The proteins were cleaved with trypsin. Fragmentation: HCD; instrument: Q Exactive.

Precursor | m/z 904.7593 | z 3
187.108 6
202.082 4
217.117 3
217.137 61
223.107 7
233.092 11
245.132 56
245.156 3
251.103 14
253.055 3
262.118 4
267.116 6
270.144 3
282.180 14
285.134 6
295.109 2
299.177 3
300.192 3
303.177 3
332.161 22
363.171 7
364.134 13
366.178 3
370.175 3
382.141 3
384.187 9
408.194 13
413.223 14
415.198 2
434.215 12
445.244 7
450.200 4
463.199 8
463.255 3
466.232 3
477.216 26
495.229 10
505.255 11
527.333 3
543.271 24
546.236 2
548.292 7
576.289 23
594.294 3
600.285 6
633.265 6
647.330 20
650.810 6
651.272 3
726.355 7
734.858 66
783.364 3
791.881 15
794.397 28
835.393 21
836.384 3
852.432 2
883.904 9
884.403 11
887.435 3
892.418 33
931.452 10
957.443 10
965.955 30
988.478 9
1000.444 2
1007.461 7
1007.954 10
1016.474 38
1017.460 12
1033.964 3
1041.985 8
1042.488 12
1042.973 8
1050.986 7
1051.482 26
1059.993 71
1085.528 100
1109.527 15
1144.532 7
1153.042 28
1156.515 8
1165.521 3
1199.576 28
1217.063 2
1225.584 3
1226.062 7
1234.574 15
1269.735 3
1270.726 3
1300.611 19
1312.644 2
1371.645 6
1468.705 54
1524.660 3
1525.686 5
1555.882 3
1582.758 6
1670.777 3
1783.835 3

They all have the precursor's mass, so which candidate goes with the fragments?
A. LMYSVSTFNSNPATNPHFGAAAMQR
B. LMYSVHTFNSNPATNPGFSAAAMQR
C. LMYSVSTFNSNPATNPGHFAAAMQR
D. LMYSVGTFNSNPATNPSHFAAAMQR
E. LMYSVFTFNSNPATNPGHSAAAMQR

C

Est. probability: 99%
Peak assignments: 303.177 y2+ +QR | 434.215 y3+ +M | 505.255 y4+ +A | 576.289 y5+ +A | 647.330 y6+ +A | 794.397 y7+ +F | 931.452 y8+ +H | 466.232 y8++ | 988.478 y9+ +G | 1085.528 y10+ +P | 543.271 y10++ | 1199.576 y11+ +N | 600.285 y11++ | 1300.611 y12+ +T | 650.810 y12++ | 1371.645 y13+ +A | 1468.705 y14+ +P | 734.858 y14++ | 1582.758 y15+ +N | 791.881 y15++ | 835.393 y16++ +S | 1783.835 y17+ +N | 892.418 y17++ | 965.955 y18++ +F | 1016.474 y19++ +T | 1059.993 y20++ +S | 1109.527 y21++ +V | 1153.042 y22++ +S | 1234.574 y23++ +Y | 245.132 b2+ +LM | 408.194 b3+ +Y | 495.229 b4+ +S | 594.294 b5+ +V | 726.355 y14-NH3++ | 783.364 y15-NH3++ | 883.904 y17-NH3++ | 957.443 y18-NH3++ | 1007.461 y19-H2O++ | 1007.954 y19-NH3++ | 1050.986 y20-H2O++ | 1051.482 y20-NH3++ | 1144.532 y22-NH3++ | 1225.584 y23-H2O++ | 1226.062 y23-NH3++ | 477.216 b4-H2O+ | 217.137 a2+ | 187.108 SV internal | 202.082 NS internal | 223.107 YS-CO internal | 233.092 YS-H2O internal | 251.103 YS internal | 262.118 FN internal | 267.116 MY-CO internal | 270.144 PAT internal | 285.134 HF internal | 295.109 MY internal | 364.134 MYS-H2O internal | 370.175 SNPA internal | 382.141 MYS internal | 384.187 NPAT internal | 450.200 STFN internal | 884.403 y17-NH3++ iso1